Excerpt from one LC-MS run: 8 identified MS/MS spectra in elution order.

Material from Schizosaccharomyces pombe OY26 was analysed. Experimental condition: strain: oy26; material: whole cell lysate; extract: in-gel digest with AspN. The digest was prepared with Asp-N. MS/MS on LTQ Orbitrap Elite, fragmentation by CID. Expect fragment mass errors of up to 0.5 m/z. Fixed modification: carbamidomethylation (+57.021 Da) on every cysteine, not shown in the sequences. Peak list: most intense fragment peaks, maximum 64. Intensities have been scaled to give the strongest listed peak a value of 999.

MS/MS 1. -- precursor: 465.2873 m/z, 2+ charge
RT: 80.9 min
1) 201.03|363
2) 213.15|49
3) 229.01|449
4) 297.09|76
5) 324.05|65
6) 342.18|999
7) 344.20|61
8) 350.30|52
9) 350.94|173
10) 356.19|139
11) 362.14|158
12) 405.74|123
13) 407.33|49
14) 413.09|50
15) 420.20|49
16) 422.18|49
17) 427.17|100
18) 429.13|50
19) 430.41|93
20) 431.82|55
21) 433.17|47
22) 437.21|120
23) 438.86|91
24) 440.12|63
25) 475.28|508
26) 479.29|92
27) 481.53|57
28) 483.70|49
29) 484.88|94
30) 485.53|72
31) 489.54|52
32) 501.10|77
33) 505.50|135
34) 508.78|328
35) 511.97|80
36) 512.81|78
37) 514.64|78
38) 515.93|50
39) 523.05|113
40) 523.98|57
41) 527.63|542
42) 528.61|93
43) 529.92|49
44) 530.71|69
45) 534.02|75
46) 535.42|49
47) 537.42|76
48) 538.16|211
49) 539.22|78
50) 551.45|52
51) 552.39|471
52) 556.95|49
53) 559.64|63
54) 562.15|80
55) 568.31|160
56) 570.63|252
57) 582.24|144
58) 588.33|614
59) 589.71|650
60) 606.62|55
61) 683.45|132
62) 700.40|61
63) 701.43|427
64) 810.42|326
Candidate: DLLIINKT
Est. probability: 0.99
Precursor mass error: +0.8 ppm; Explained intensity: 43%
Assignments:
1) 201.03|363 a2
2) 213.15|49 none
3) 229.01|449 b2
4) 297.09|76 none
5) 324.05|65 none
6) 342.18|999 b3
7) 344.20|61 y3-18
8) 350.30|52 none
9) 350.94|173 none
10) 356.19|139 none
11) 362.14|158 y3
12) 405.74|123 b7^2
13) 407.33|49 none
14) 413.09|50 none
15) 420.20|49 none
16) 422.18|49 none
17) 427.17|100 none
18) 429.13|50 none
19) 430.41|93 none
20) 431.82|55 none
21) 433.17|47 none
22) 437.21|120 b4-18
23) 438.86|91 none
24) 440.12|63 none
25) 475.28|508 y4
26) 479.29|92 none
27) 481.53|57 none
28) 483.70|49 none
29) 484.88|94 none
30) 485.53|72 none
31) 489.54|52 none
32) 501.10|77 none
33) 505.50|135 none
34) 508.78|328 none
35) 511.97|80 none
36) 512.81|78 none
37) 514.64|78 none
38) 515.93|50 none
39) 523.05|113 none
40) 523.98|57 none
41) 527.63|542 none
42) 528.61|93 none
43) 529.92|49 none
44) 530.71|69 none
45) 534.02|75 none
46) 535.42|49 none
47) 537.42|76 none
48) 538.16|211 none
49) 539.22|78 none
50) 551.45|52 none
51) 552.39|471 none
52) 556.95|49 none
53) 559.64|63 none
54) 562.15|80 none
55) 568.31|160 b5
56) 570.63|252 none
57) 582.24|144 none
58) 588.33|614 y5
59) 589.71|650 none
60) 606.62|55 none
61) 683.45|132 y6-18
62) 700.40|61 none
63) 701.43|427 y6
64) 810.42|326 b7

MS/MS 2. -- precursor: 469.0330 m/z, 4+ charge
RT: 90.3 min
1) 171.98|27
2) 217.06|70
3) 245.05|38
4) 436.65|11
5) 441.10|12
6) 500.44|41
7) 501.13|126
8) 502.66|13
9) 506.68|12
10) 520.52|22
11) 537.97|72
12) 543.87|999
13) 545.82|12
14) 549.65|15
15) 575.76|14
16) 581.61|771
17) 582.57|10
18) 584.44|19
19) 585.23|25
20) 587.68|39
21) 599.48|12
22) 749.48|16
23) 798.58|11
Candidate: MLEARFQQAALLKKLL
Est. probability: 0.90
Precursor mass error: +0.5 ppm; Explained intensity: 82%
Assignments:
1) 171.98|27 none
2) 217.06|70 a2
3) 245.05|38 none
4) 436.65|11 none
5) 441.10|12 none
6) 500.44|41 none
7) 501.13|126 y4 or b13^3
8) 502.66|13 none
9) 506.68|12 none
10) 520.52|22 none
11) 537.97|72 none
12) 543.87|999 y14^3 or b14^3
13) 545.82|12 none
14) 549.65|15 none
15) 575.76|14 none
16) 581.61|771 y15^3 or b15^3
17) 582.57|10 none
18) 584.44|19 none
19) 585.23|25 none
20) 587.68|39 none
21) 599.48|12 none
22) 749.48|16 none
23) 798.58|11 none

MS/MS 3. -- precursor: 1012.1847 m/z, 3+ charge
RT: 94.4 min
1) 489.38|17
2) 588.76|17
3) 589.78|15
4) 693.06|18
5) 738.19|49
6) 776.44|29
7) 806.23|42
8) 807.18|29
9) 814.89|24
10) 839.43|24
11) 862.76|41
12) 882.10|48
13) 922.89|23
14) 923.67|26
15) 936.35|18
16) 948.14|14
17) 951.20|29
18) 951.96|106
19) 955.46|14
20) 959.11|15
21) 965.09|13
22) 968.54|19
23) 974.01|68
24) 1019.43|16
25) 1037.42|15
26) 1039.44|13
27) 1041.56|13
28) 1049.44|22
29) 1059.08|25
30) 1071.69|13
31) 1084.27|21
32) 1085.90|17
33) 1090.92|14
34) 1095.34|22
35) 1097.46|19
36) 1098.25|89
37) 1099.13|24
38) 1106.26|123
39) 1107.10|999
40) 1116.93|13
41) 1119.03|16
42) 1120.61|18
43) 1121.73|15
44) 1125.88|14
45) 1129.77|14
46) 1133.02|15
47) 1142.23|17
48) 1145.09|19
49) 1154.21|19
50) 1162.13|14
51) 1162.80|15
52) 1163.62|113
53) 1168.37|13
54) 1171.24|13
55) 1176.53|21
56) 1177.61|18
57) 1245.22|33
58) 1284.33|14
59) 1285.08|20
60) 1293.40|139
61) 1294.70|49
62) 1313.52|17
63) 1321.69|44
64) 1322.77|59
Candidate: DNYGPYLPNVGPKISGADRVLRYNNIE
Est. probability: 0.90
Precursor mass error: +0.5 ppm; Explained intensity: 19%
Assignments:
1) 489.38|17 none
2) 588.76|17 none
3) 589.78|15 none
4) 693.06|18 none
5) 738.19|49 y20^3
6) 776.44|29 none
7) 806.23|42 none
8) 807.18|29 none
9) 814.89|24 none
10) 839.43|24 none
11) 862.76|41 none
12) 882.10|48 none
13) 922.89|23 y16^2
14) 923.67|26 none
15) 936.35|18 none
16) 948.14|14 none
17) 951.20|29 none
18) 951.96|106 y17^2
19) 955.46|14 none
20) 959.11|15 none
21) 965.09|13 none
22) 968.54|19 none
23) 974.01|68 y26^3
24) 1019.43|16 none
25) 1037.42|15 none
26) 1039.44|13 none
27) 1041.56|13 none
28) 1049.44|22 none
29) 1059.08|25 none
30) 1071.69|13 none
31) 1084.27|21 none
32) 1085.90|17 none
33) 1090.92|14 none
34) 1095.34|22 none
35) 1097.46|19 none
36) 1098.25|89 none
37) 1099.13|24 none
38) 1106.26|123 none
39) 1107.10|999 none
40) 1116.93|13 none
41) 1119.03|16 none
42) 1120.61|18 none
43) 1121.73|15 none
44) 1125.88|14 none
45) 1129.77|14 none
46) 1133.02|15 none
47) 1142.23|17 none
48) 1145.09|19 none
49) 1154.21|19 none
50) 1162.13|14 none
51) 1162.80|15 none
52) 1163.62|113 y21^2
53) 1168.37|13 none
54) 1171.24|13 none
55) 1176.53|21 y9
56) 1177.61|18 y9+i
57) 1245.22|33 none
58) 1284.33|14 none
59) 1285.08|20 none
60) 1293.40|139 y23^2
61) 1294.70|49 none
62) 1313.52|17 none
63) 1321.69|44 none
64) 1322.77|59 none

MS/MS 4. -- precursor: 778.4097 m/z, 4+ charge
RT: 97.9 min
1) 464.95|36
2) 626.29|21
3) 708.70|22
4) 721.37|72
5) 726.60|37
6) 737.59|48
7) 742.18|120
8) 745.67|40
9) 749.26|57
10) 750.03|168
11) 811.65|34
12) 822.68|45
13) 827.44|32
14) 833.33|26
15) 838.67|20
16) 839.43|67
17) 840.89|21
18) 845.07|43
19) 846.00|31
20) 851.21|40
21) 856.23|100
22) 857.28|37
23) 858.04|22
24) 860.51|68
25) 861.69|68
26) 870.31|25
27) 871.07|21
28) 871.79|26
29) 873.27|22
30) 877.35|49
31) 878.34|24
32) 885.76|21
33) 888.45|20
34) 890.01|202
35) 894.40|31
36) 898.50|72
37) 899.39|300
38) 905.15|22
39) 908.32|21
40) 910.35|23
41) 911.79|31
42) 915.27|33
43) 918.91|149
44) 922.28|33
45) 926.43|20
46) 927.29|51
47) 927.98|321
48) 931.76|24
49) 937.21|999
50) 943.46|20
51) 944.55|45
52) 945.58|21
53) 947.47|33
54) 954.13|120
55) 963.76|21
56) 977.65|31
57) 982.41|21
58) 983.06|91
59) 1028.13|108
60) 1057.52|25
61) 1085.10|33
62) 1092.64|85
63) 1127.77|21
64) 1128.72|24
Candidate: DDRVTGNVSLFAPQARLAAAEERGGIIHF
Est. probability: 0.90
Precursor mass error: +1.3 ppm; Explained intensity: 39%
Assignments:
1) 464.95|36 none
2) 626.29|21 none
3) 708.70|22 none
4) 721.37|72 none
5) 726.60|37 none
6) 737.59|48 none
7) 742.18|120 none
8) 745.67|40 none
9) 749.26|57 none
10) 750.03|168 none
11) 811.65|34 none
12) 822.68|45 none
13) 827.44|32 none
14) 833.33|26 none
15) 838.67|20 none
16) 839.43|67 none
17) 840.89|21 none
18) 845.07|43 none
19) 846.00|31 none
20) 851.21|40 none
21) 856.23|100 none
22) 857.28|37 none
23) 858.04|22 none
24) 860.51|68 none
25) 861.69|68 none
26) 870.31|25 none
27) 871.07|21 none
28) 871.79|26 none
29) 873.27|22 none
30) 877.35|49 none
31) 878.34|24 none
32) 885.76|21 none
33) 888.45|20 none
34) 890.01|202 none
35) 894.40|31 none
36) 898.50|72 none
37) 899.39|300 b26^3
38) 905.15|22 none
39) 908.32|21 none
40) 910.35|23 none
41) 911.79|31 none
42) 915.27|33 none
43) 918.91|149 y17^2
44) 922.28|33 none
45) 926.43|20 none
46) 927.29|51 none
47) 927.98|321 none
48) 931.76|24 none
49) 937.21|999 b27^3
50) 943.46|20 none
51) 944.55|45 b9
52) 945.58|21 b9+i
53) 947.47|33 none
54) 954.13|120 y18^2
55) 963.76|21 none
56) 977.65|31 none
57) 982.41|21 none
58) 983.06|91 b19-18^2
59) 1028.13|108 none
60) 1057.52|25 none
61) 1085.10|33 none
62) 1092.64|85 none
63) 1127.77|21 none
64) 1128.72|24 y10

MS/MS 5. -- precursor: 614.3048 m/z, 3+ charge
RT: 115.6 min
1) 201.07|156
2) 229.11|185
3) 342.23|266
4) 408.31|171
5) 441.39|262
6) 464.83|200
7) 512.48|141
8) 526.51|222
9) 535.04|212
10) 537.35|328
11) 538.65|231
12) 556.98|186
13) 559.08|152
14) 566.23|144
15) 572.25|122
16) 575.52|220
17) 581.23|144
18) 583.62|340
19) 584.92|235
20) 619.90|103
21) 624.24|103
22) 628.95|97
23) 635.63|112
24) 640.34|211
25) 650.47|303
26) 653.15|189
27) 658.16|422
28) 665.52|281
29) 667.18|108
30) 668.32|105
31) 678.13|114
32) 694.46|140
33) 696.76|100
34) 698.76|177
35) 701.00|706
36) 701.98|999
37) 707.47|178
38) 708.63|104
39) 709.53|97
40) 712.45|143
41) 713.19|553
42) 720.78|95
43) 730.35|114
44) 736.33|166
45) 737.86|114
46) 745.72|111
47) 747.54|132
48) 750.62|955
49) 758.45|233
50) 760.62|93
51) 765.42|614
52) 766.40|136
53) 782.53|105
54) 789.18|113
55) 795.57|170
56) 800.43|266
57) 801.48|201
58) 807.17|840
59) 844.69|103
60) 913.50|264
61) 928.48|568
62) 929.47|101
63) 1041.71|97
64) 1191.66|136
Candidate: DLLVAQCLYDLESSSK
Est. probability: 0.99
Precursor mass error: +0.1 ppm; Explained intensity: 50%
Assignments:
1) 201.07|156 a2
2) 229.11|185 b2
3) 342.23|266 b3
4) 408.31|171 y4
5) 441.39|262 b4
6) 464.83|200 y8^2
7) 512.48|141 b5 or y9-18^2
8) 526.51|222 none
9) 535.04|212 none
10) 537.35|328 y5
11) 538.65|231 none
12) 556.98|186 none
13) 559.08|152 none
14) 566.23|144 none
15) 572.25|122 none
16) 575.52|220 none
17) 581.23|144 none
18) 583.62|340 none
19) 584.92|235 none
20) 619.90|103 none
21) 624.24|103 none
22) 628.95|97 none
23) 635.63|112 none
24) 640.34|211 b6
25) 650.47|303 y6
26) 653.15|189 b11^2
27) 658.16|422 none
28) 665.52|281 y11^2
29) 667.18|108 none
30) 668.32|105 none
31) 678.13|114 none
32) 694.46|140 none
33) 696.76|100 none
34) 698.76|177 none
35) 701.00|706 y12^2
36) 701.98|999 none
37) 707.47|178 none
38) 708.63|104 none
39) 709.53|97 none
40) 712.45|143 none
41) 713.19|553 none
42) 720.78|95 none
43) 730.35|114 none
44) 736.33|166 none
45) 737.86|114 none
46) 745.72|111 none
47) 747.54|132 none
48) 750.62|955 y13^2
49) 758.45|233 none
50) 760.62|93 none
51) 765.42|614 y7
52) 766.40|136 y7+i
53) 782.53|105 none
54) 789.18|113 none
55) 795.57|170 b14-18^2
56) 800.43|266 b7
57) 801.48|201 none
58) 807.17|840 y14^2
59) 844.69|103 none
60) 913.50|264 b8
61) 928.48|568 y8
62) 929.47|101 y8+i
63) 1041.71|97 y9
64) 1191.66|136 b10

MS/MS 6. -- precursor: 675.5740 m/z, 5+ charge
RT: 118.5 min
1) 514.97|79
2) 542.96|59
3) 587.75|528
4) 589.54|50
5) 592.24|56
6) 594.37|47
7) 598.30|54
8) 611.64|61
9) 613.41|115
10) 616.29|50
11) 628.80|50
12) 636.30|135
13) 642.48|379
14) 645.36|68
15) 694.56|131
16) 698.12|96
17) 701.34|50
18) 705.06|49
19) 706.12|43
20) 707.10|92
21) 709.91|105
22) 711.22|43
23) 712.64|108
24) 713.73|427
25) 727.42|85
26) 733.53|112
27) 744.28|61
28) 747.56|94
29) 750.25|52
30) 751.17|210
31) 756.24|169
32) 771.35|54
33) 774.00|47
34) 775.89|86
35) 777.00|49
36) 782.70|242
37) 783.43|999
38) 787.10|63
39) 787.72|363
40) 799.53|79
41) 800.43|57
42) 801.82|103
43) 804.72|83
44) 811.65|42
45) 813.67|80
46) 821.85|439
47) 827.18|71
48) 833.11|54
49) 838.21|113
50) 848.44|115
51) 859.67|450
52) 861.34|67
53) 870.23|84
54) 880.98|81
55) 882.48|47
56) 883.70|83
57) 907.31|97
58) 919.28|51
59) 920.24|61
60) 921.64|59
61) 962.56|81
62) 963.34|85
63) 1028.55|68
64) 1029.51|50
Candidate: DLKQAGWNDPLLVSATDGVGSKLLIALSLNKH
Est. probability: 0.90
Precursor mass error: -2.0 ppm; Explained intensity: 12%
Assignments:
1) 514.97|79 none
2) 542.96|59 none
3) 587.75|528 none
4) 589.54|50 none
5) 592.24|56 none
6) 594.37|47 none
7) 598.30|54 y5
8) 611.64|61 none
9) 613.41|115 b6
10) 616.29|50 none
11) 628.80|50 none
12) 636.30|135 none
13) 642.48|379 y19^3
14) 645.36|68 none
15) 694.56|131 none
16) 698.12|96 none
17) 701.34|50 none
18) 705.06|49 none
19) 706.12|43 none
20) 707.10|92 none
21) 709.91|105 none
22) 711.22|43 none
23) 712.64|108 none
24) 713.73|427 none
25) 727.42|85 none
26) 733.53|112 none
27) 744.28|61 none
28) 747.56|94 none
29) 750.25|52 none
30) 751.17|210 none
31) 756.24|169 none
32) 771.35|54 none
33) 774.00|47 none
34) 775.89|86 none
35) 777.00|49 none
36) 782.70|242 none
37) 783.43|999 none
38) 787.10|63 none
39) 787.72|363 none
40) 799.53|79 b7
41) 800.43|57 none
42) 801.82|103 none
43) 804.72|83 none
44) 811.65|42 none
45) 813.67|80 none
46) 821.85|439 none
47) 827.18|71 none
48) 833.11|54 y16^2
49) 838.21|113 none
50) 848.44|115 none
51) 859.67|450 none
52) 861.34|67 none
53) 870.23|84 none
54) 880.98|81 none
55) 882.48|47 none
56) 883.70|83 y17^2
57) 907.31|97 none
58) 919.28|51 none
59) 920.24|61 none
60) 921.64|59 none
61) 962.56|81 y19^2
62) 963.34|85 none
63) 1028.55|68 b9
64) 1029.51|50 b9+i

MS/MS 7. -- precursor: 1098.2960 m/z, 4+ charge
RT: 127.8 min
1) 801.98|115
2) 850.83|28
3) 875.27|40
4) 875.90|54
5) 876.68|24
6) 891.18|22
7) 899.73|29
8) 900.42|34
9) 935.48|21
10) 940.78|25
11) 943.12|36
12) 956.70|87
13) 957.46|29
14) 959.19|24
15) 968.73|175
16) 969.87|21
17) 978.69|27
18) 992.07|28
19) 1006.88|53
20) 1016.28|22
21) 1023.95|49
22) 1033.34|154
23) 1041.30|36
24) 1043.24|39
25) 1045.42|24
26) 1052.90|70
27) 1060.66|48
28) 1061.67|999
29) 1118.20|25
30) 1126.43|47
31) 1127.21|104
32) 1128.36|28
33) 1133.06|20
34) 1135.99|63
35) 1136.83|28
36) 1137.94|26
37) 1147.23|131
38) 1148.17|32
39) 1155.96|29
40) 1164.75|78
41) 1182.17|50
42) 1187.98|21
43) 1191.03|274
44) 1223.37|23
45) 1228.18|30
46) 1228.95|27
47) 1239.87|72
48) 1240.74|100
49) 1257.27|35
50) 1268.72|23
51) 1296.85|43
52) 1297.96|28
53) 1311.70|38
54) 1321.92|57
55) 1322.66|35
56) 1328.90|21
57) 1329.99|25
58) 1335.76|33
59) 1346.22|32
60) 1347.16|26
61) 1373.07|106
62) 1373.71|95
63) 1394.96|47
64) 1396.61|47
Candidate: DDFPIEELGNEKNVVVLVSTAGQGEFPQNGREFWEAIKGA
Est. probability: 0.90
Precursor mass error: -0.1 ppm; Explained intensity: 21%
Assignments:
1) 801.98|115 y14^2
2) 850.83|28 none
3) 875.27|40 none
4) 875.90|54 none
5) 876.68|24 none
6) 891.18|22 none
7) 899.73|29 none
8) 900.42|34 none
9) 935.48|21 none
10) 940.78|25 none
11) 943.12|36 none
12) 956.70|87 b17^2
13) 957.46|29 none
14) 959.19|24 none
15) 968.73|175 y17^2
16) 969.87|21 none
17) 978.69|27 none
18) 992.07|28 none
19) 1006.88|53 none
20) 1016.28|22 none
21) 1023.95|49 none
22) 1033.34|154 none
23) 1041.30|36 none
24) 1043.24|39 none
25) 1045.42|24 none
26) 1052.90|70 none
27) 1060.66|48 none
28) 1061.67|999 none
29) 1118.20|25 none
30) 1126.43|47 none
31) 1127.21|104 none
32) 1128.36|28 none
33) 1133.06|20 none
34) 1135.99|63 none
35) 1136.83|28 none
36) 1137.94|26 none
37) 1147.23|131 y21^2
38) 1148.17|32 none
39) 1155.96|29 none
40) 1164.75|78 none
41) 1182.17|50 none
42) 1187.98|21 none
43) 1191.03|274 y22^2
44) 1223.37|23 none
45) 1228.18|30 none
46) 1228.95|27 none
47) 1239.87|72 none
48) 1240.74|100 none
49) 1257.27|35 none
50) 1268.72|23 none
51) 1296.85|43 none
52) 1297.96|28 none
53) 1311.70|38 none
54) 1321.92|57 none
55) 1322.66|35 none
56) 1328.90|21 none
57) 1329.99|25 none
58) 1335.76|33 none
59) 1346.22|32 none
60) 1347.16|26 none
61) 1373.07|106 b37^3
62) 1373.71|95 none
63) 1394.96|47 none
64) 1396.61|47 none

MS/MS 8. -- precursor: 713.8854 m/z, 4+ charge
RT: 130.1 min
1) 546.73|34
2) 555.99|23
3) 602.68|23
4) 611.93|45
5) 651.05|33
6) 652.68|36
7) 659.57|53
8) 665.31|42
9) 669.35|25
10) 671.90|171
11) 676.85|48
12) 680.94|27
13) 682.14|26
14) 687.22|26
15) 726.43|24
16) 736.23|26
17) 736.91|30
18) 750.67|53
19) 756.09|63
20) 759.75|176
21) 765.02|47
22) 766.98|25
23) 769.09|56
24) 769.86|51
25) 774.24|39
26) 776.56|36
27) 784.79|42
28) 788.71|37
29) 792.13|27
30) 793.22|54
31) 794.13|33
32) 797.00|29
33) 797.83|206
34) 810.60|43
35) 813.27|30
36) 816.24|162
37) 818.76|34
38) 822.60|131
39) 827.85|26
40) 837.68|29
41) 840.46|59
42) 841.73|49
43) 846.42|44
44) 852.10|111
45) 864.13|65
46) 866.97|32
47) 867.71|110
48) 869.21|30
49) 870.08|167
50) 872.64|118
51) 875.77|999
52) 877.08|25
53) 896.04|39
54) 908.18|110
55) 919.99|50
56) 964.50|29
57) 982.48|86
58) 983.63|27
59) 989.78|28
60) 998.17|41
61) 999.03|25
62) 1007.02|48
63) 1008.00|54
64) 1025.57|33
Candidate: DIAGKGLANPTALLLSSVMMLKHMNLN
Est. probability: 0.90
Precursor mass error: +0.1 ppm; Explained intensity: 48%
Assignments:
1) 546.73|34 none
2) 555.99|23 none
3) 602.68|23 none
4) 611.93|45 none
5) 651.05|33 none
6) 652.68|36 none
7) 659.57|53 none
8) 665.31|42 none
9) 669.35|25 none
10) 671.90|171 y18^3
11) 676.85|48 none
12) 680.94|27 none
13) 682.14|26 none
14) 687.22|26 none
15) 726.43|24 b8
16) 736.23|26 none
17) 736.91|30 none
18) 750.67|53 none
19) 756.09|63 none
20) 759.75|176 y13^2 or b16-18^2
21) 765.02|47 none
22) 766.98|25 none
23) 769.09|56 none
24) 769.86|51 none
25) 774.24|39 none
26) 776.56|36 none
27) 784.79|42 none
28) 788.71|37 none
29) 792.13|27 none
30) 793.22|54 none
31) 794.13|33 none
32) 797.00|29 none
33) 797.83|206 none
34) 810.60|43 none
35) 813.27|30 none
36) 816.24|162 y14^2
37) 818.76|34 none
38) 822.60|131 b9-18
39) 827.85|26 none
40) 837.68|29 none
41) 840.46|59 b9
42) 841.73|49 none
43) 846.42|44 none
44) 852.10|111 y24^3
45) 864.13|65 none
46) 866.97|32 none
47) 867.71|110 none
48) 869.21|30 none
49) 870.08|167 none
50) 872.64|118 y15^2
51) 875.77|999 y25^3
52) 877.08|25 none
53) 896.04|39 none
54) 908.18|110 y16^2
55) 919.99|50 none
56) 964.50|29 none
57) 982.48|86 y8-18
58) 983.63|27 y8-18+i
59) 989.78|28 none
60) 998.17|41 none
61) 999.03|25 none
62) 1007.02|48 none
63) 1008.00|54 none
64) 1025.57|33 none